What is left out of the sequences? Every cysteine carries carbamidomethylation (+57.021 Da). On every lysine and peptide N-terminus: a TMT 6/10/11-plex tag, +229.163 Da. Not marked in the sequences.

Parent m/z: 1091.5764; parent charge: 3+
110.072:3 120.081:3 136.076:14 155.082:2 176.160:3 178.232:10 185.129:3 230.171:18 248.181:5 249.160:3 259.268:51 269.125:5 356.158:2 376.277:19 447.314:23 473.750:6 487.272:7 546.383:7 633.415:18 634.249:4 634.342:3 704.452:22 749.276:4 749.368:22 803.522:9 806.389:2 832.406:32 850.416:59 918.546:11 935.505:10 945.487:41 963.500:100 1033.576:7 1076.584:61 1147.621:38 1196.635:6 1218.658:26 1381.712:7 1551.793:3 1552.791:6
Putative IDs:
- GAEFDTLLAAYIINPGNSYDDVASVAK: 99%
Modifications: only the fixed ones; Share of listed intensity explained: 86%; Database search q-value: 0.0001; Organism: Bacillus subtilis; Measured neutral mass: 3271.707 Da; Order not shown by the fragments: G1-E3, I12-N14, P15-S18
Ions assigned: imm. F 120.081; imm. Y 136.076; internal-PG 155.082; internal-LA 185.129; intact tag 230.171; internal-NPG 269.125; internal-PGNS 356.158; y1 376.277; y2 447.314; b3 487.272; y3 546.383; y4 633.415; internal-PGNSYD 634.249; b4 634.342; y5 704.452; b5 749.368; y6 803.522; b6-H2O 832.406; b6 850.416; y7 918.546; a7 935.505; b7-H2O 945.487; b7 963.500; y8 1033.576; b8 1076.584; b9 1147.621; y9 1196.635; b10 1218.658; b11 1381.712; y13 1551.793

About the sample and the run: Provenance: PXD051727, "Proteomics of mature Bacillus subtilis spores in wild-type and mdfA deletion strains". Sampled organism(s): Bacillus subtilis PY79. Recorded for this sample: strain: PY79; material: mature spores; extract: high pH reversed-phase peptide fraction; fraction: 5. The protease here was trypsin. The measurements were made on Orbitrap Fusion.